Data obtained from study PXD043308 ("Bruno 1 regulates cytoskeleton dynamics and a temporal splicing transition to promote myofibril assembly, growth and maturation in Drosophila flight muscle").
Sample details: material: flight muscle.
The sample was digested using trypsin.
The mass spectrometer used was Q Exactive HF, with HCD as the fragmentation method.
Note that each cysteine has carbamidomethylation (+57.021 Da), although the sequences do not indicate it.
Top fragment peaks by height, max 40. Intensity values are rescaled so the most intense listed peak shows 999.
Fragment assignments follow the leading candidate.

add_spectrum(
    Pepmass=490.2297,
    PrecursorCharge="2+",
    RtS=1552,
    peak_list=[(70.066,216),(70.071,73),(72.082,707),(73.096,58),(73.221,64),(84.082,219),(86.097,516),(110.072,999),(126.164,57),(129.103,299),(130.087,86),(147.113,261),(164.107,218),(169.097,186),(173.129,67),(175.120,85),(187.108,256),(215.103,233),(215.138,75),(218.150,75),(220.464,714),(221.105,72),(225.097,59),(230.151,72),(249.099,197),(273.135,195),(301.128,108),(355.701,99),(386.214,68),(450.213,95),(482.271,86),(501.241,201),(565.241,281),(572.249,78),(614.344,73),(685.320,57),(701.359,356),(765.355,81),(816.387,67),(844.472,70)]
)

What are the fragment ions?
175.120 y1; 450.213 y3; 565.241 y4; 765.355 y6; 215.103 b2; 386.214 y3-CH4SO; 501.241 y4-CH4SO; 701.359 y6-CH4SO; 816.387 y7-CH4SO; 187.108 a2; 72.082 imm. V; 86.097 imm. L/I

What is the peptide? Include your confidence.
VDSIDQM[Oxidation]R - very high, 99%

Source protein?
Mitogen-activated protein kinase ERK-A (rl, P40417), residues 105 to 112; it is shared, with other genes numbering 2.

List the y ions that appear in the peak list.
y1, y3, y4 and y6.

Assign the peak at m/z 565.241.
m/z 565.241 is assigned as y4, that is, the last 4 residues (DQMR), charge 1+.

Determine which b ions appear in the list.
b2.